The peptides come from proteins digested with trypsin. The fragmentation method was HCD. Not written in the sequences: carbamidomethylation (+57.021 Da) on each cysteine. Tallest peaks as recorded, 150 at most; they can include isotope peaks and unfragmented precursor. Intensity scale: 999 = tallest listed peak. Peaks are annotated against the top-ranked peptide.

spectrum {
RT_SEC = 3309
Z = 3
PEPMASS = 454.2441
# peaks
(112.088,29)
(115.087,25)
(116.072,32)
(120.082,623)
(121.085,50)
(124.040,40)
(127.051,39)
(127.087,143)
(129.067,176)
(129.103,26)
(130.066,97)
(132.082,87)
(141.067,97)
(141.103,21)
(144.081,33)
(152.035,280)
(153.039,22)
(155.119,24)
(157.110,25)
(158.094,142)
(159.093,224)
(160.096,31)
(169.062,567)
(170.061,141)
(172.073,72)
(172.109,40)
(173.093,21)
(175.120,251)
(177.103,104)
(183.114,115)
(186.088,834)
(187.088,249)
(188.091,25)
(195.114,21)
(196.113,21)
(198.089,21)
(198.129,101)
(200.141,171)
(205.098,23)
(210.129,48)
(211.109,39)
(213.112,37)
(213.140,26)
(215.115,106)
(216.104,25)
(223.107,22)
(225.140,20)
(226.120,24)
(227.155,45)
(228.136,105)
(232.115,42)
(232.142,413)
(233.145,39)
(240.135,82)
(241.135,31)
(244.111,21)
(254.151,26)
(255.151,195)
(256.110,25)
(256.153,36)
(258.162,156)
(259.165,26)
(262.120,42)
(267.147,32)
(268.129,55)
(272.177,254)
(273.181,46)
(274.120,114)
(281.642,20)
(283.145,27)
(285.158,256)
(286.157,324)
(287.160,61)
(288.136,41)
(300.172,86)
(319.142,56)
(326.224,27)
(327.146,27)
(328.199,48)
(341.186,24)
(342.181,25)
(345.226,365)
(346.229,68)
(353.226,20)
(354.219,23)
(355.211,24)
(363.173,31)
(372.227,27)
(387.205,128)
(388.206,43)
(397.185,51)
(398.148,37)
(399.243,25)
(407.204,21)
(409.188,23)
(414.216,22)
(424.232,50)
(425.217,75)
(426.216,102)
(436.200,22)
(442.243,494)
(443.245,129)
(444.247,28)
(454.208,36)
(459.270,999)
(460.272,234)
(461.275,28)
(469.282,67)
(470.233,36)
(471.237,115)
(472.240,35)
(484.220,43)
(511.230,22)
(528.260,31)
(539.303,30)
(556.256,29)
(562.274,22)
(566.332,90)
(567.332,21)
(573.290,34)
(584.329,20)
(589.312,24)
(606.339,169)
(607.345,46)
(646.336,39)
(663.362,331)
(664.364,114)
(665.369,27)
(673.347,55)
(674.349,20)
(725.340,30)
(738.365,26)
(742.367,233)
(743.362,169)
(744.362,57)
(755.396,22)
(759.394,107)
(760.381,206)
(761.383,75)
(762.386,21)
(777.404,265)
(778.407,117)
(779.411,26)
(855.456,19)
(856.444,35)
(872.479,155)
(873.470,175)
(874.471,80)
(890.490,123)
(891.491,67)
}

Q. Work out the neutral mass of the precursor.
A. Subtract 1.00728 from the m/z and multiply the result by 3: 1359.710 Da.

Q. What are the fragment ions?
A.
* 459.270 = y4
* 186.088 = b2
* 120.082 = immonium F
* 169.062 = b2-NH3
* 442.243 = y4-NH3
* 232.142 = y2
* 345.226 = y3
* 663.362 = y6
* 286.157 = int(VW)
* 777.404 = y7
* 285.158 = b3
* 272.177 = int(WI-CO)
* 175.120 = y1
* 460.272 = y4 isotope
* 159.093 = immonium W
* 760.381 = y7-NH3
* 873.470 = y8-NH3
* 200.141 = int(QV-CO)
* 606.339 = y5
* 258.162 = int(VW-CO)
* 158.094 = a2
* 443.245 = a4
* 890.490 = y8
* 778.407 = y7 isotope
* 471.237 = b4
* 664.364 = y6 isotope
* 215.115 = y2-NH3
* 228.136 = int(QV)
* 177.103 = int(GF-CO)
* 300.172 = int(WI)
* 874.471 = y8-NH3 isotope
* 761.383 = y7-NH3 isotope
* 172.073 = int(NG)
* 346.229 = y3 isotope
* 891.491 = y8 isotope
* 287.160 = int(VW) isotope
* 319.142 = int(NGF)
* 268.129 = b3-NH3
* 121.085 = immonium F isotope
* 328.199 = y3-NH3
* 273.181 = int(WI-CO) isotope
* 607.345 = y5 isotope
* 262.120 = int(FN)
* 233.145 = y2 isotope
* 646.336 = y6-NH3
* 472.240 = b4 isotope
* 267.147 = b3-H2O
* 160.096 = immonium W isotope
* 112.088 = immonium R-NH3
* 461.275 = y4 2nd isotope
* 444.247 = a4 isotope
* 665.369 = y6 2nd isotope
* 779.411 = y7 2nd isotope
* 259.165 = int(VW-CO) isotope
* 738.365 = b7-NH3
* 399.243 = int(VWI)
* 157.110 = y1-H2O
* 589.312 = y5-NH3
* 205.098 = int(GF)
* 414.216 = int(QVW)
* 762.386 = y7-NH3 2nd isotope

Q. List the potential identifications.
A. GQVWINGFNLGR
How sure: very strong

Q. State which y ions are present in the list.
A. y1, y2, y3, y4, y5, y6, y7 and y8.